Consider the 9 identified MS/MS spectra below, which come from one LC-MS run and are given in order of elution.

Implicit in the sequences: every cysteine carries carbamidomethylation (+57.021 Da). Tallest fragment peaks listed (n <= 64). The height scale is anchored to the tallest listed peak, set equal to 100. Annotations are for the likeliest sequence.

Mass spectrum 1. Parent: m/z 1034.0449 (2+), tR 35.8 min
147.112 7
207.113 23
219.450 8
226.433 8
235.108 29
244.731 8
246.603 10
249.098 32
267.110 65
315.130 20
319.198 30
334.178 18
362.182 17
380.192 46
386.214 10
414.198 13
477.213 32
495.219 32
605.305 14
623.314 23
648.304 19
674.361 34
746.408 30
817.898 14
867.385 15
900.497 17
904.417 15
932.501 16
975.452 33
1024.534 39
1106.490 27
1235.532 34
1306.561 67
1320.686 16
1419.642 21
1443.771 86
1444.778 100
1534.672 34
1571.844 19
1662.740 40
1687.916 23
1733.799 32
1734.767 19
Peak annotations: y1+ 147.112, y3+ 319.198, y7+ 746.408, y9+ 932.501, y14+ 1443.771, y15+ 1571.844, y17++ 900.497, b2+ 267.110, b3+ 380.192, b4+ 495.219, b5+ 623.314, b12+ 1320.686, b15++ 817.898, b2-H2O+ 249.098, b3-H2O+ 362.182, b4-H2O+ 477.213, b5-H2O+ 605.305, b8-H2O+ 904.417, parent-H2O++ 1024.534, internal-GQE 315.130, internal-VGQE 414.198, y14+ isotope 1444.778
Best candidate: EHIDKPSDVLSVGQEITAK with an M+1 precursor [very high]
Modifications: none

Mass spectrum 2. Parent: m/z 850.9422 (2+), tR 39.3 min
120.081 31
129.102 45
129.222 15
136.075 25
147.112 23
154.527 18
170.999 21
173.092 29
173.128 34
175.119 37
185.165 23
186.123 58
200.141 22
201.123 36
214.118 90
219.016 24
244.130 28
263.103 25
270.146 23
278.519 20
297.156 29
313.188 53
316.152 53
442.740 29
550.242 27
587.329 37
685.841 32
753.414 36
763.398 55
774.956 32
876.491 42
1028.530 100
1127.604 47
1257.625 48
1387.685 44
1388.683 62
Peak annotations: y1+ 175.119, y9+ 1028.530, y10+ 1127.604, y12+ 1387.685, b2+ 214.118, b3+ 313.188, b13+ 1388.683, y12-NH3++ 685.841, a2+ 186.123, internal-EVS 316.152
Best candidate: NVVMEVSSQGLMLHR with an M+1 precursor [high]
Modifications: none

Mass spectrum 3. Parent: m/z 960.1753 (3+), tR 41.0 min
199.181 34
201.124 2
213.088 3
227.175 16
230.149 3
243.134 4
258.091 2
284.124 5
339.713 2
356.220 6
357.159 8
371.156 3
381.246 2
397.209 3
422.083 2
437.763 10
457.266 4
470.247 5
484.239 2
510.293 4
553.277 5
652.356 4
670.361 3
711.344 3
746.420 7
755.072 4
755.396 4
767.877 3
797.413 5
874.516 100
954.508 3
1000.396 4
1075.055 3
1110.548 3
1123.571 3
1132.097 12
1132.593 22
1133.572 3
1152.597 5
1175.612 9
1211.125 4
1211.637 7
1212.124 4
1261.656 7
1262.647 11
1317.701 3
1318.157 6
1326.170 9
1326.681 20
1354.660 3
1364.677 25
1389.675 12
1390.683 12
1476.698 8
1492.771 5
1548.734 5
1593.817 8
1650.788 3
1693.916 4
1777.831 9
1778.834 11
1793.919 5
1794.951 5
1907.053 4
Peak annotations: y7+ 874.516, y7++ 437.763, y9+ 1152.597, y11+ 1364.677, y12+ 1492.771, y13+ 1593.817, y13++ 797.413, y15+ 1793.919, y16+ 1907.053, y19++ 1132.097, y20++ 1175.612, y21++ 1211.125, y22++ 1261.656, y23++ 1326.170, b2+ 227.175, b3+ 356.220, b4+ 457.266, y18-NH3++ 1075.055, y19-NH3++ 1123.571, b5-H2O+ 510.293, a2+ 199.181, internal-TV 201.124, internal-PD 213.088, internal-TK 230.149, internal-IE 243.134, internal-PC 258.091, internal-PCV 357.159, internal-PCVLTV 670.361, y19++ isotope 1132.593, y23++ isotope 1326.681
Best candidate: LIETASPCVLTVTKPDYDPRYPTIK with an M+1 precursor [very high]
Modifications: only the fixed ones

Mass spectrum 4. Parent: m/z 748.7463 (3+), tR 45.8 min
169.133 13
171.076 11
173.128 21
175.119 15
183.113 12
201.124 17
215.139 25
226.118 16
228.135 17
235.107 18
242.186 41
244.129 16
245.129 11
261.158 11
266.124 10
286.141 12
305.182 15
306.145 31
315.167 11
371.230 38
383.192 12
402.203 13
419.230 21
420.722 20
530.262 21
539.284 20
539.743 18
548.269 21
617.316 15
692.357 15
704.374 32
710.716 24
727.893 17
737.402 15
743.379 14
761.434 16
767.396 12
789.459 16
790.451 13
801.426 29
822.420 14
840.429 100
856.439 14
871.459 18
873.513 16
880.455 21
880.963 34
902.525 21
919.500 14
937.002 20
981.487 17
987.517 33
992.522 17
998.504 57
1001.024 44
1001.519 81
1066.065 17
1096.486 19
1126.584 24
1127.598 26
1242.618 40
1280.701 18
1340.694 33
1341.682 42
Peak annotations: y3+ 305.182, y5+ 539.284, y7+ 743.379, y8+ 840.429, y8++ 420.722, y10+ 998.504, y11+ 1126.584, y13+ 1340.694, y19++ 1001.024, b2+ 242.186, b3+ 371.230, b7+ 789.459, b8+ 902.525, y8-H2O+ 822.420, y10-NH3+ 981.487, y17-NH3++ 871.459, y19-NH3++ 992.522, internal-SAF 306.145, internal-ISAF 419.230, y19++ isotope 1001.519, y11+ isotope 1127.598
Best candidate: LKEISAFIVDKGTPGFSFGTK with an M+2 precursor [very high]
Modifications: none

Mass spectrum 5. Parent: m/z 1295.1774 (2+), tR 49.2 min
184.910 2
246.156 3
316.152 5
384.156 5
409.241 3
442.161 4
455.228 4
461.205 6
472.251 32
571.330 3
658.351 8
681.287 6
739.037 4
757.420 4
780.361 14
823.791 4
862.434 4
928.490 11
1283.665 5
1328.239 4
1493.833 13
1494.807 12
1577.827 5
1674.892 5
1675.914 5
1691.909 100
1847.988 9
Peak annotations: y2+ 246.156, y4+ 472.251, y6+ 658.351, y7+ 757.420, y9+ 928.490, y12+ 1283.665, y16+ 1691.909, y18+ 1847.988, y4-NH3+ 455.228, y15-NH3+ 1577.827, y16-NH3+ 1674.892, b7-H2O+ 780.361, internal-TVD 316.152, internal-YYG 384.156, internal-DYY 442.161
Best candidate: VTVDYYGVPTPIQQVGNVSVPEAR with an M+1 precursor [high]
Modifications: none

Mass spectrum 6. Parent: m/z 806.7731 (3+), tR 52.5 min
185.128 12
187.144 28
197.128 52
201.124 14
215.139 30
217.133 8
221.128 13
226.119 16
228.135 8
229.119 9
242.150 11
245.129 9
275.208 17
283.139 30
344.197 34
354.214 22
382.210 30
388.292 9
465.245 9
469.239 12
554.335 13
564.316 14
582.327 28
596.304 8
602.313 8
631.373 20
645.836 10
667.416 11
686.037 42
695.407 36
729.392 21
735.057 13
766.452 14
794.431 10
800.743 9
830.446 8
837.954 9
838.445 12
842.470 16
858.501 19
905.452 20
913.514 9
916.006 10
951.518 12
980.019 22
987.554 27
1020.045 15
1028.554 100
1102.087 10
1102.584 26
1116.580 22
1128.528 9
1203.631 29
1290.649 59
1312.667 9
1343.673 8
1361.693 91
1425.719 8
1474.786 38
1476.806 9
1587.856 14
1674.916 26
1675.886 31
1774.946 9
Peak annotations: y2+ 275.208, y3+ 388.292, y5+ 631.373, y7+ 858.501, y8+ 987.554, y9+ 1116.580, y10+ 1203.631, y10++ 602.313, y11+ 1290.649, y11++ 645.836, y12+ 1361.693, y13+ 1474.786, y14+ 1587.856, y14++ 794.431, y15+ 1674.916, y15++ 837.954, y17++ 916.006, y18++ 951.518, y19++ 980.019, y20++ 1028.554, y20+++ 686.037, y21++ 1102.087, y21+++ 735.057, b2+ 215.139, b9+ 830.446, y12-H2O+ 1343.673, y13-NH3++ 729.392, y20-NH3++ 1020.045, b2-H2O+ 197.128, b3-H2O+ 344.197, a2+ 187.144, internal-IA 185.128, internal-SL 201.124, internal-FP-CO 217.133, internal-PGA 226.119, internal-NI 228.135, internal-FP 245.129, internal-PGAG 283.139, internal-PGAGV 382.210, internal-PGAGVS 469.239, y21++ isotope 1102.584
Best candidate: ITFPGAGVSLIASSEENINEIKK with an M+1 precursor [very high]
Modifications: none

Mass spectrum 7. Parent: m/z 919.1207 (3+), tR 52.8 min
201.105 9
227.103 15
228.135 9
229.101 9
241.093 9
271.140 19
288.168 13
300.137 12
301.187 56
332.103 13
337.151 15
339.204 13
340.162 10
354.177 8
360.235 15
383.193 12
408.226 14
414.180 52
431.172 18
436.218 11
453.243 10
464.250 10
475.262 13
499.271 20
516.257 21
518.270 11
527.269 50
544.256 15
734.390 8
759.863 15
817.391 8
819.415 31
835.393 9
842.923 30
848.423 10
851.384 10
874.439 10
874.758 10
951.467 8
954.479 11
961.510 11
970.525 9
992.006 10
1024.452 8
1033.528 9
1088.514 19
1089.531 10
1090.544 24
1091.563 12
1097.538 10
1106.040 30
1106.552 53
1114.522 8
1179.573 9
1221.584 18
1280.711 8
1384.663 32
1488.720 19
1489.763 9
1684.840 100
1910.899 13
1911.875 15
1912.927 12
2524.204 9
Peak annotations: y3+ 301.187, y4+ 464.250, y8+ 951.467, y9+ 1088.514, y13+ 1488.720, y15+ 1684.840, y15++ 842.923, y18++ 992.006, b3+ 271.140, b4+ 431.172, b5+ 544.256, y7-H2O+ 819.415, y20-NH3++ 1097.538, a5+ 516.257, internal-PMA 300.137, internal-GNC 332.103, internal-PMAN 414.180, internal-PMANI 527.269
Best candidate: VGNCLPMANIPVGTEIHNIEMYPGK with an M+1 precursor [high]
Modifications: only the fixed ones

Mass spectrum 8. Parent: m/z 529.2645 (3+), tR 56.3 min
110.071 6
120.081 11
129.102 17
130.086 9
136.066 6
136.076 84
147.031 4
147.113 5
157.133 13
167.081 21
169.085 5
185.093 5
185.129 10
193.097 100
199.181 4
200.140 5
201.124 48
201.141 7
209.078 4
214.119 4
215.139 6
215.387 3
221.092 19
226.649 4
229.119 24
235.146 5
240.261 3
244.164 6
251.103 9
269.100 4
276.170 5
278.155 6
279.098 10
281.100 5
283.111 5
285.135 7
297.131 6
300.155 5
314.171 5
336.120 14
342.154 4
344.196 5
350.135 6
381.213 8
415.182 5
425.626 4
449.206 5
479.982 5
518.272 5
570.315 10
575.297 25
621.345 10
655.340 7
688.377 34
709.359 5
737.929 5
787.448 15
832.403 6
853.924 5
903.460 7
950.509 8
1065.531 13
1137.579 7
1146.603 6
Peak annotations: y1+ 147.113, y3+ 381.213, y4+ 518.272, y5+ 575.297, y6+ 688.377, y7+ 787.448, y8+ 950.509, y9+ 1065.531, b2+ 221.092, b3+ 336.120, b4+ 449.206, y1-H2O+ 129.102, y1-NH3+ 130.086, a2+ 193.097, internal-LA-CO 157.133, internal-LA 185.129, internal-DL-CO 201.124, internal-DL 229.119, internal-YD-CO 251.103, internal-YD 279.098, internal-HF 285.135, internal-DLA 300.155, internal-GHF 342.154, internal-ADY 350.135, internal-DLAD 415.182, H immonium 110.071, F immonium 120.081, Y immonium 136.076
Best candidate: GYDLADYVLGHFSK with an M+1 precursor [very high]
Modifications: none

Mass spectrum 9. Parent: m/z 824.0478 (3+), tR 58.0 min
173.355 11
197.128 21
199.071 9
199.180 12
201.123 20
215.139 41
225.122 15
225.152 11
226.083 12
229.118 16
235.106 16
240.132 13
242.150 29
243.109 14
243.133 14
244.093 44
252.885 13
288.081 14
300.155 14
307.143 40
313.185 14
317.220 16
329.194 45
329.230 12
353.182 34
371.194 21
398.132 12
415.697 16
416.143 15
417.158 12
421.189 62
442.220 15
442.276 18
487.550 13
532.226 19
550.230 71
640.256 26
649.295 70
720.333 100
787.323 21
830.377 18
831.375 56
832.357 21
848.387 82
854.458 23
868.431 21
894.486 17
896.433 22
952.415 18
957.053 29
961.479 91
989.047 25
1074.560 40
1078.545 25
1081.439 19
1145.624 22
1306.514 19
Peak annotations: y2+ 307.143, y3+ 421.189, y4+ 550.230, y5+ 649.295, y6+ 720.333, y7+ 848.387, y8+ 961.479, y9+ 1074.560, b2+ 243.133, b3+ 371.194, b8+ 952.415, b9+ 1081.439, y4-H2O+ 532.226, y7-H2O+ 830.377, y7-NH3+ 831.375, y7-H2O++ 415.697, b2-H2O+ 225.122, b3-H2O+ 353.182, b6-H2O+ 640.256, b7-H2O+ 787.323, b11-H2O+ 1306.514, a2+ 215.139, internal-VE-CO 201.123, internal-VE 229.118, internal-IQ 242.150, internal-QD 244.093, internal-DGD 288.081, internal-AVE 300.155, internal-LQA 313.185, internal-QDGD 416.143
Best candidate: EIQDGDFFENEALLQAVENCK with an M+1 precursor [high]
Modifications: only the fixed ones

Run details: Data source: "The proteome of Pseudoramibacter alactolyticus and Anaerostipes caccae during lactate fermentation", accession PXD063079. Species in the dataset: Anaerostipes caccae and Pseudoramibacter alactolyticus. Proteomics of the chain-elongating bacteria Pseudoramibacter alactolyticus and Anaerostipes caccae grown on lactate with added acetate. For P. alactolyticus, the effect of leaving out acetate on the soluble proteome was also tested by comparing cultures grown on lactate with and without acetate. Experimental condition: material: cells; time: mid-exponential phase. For digestion, trypsin was used. Mass spectrometer Q Exactive, fragmentation HCD.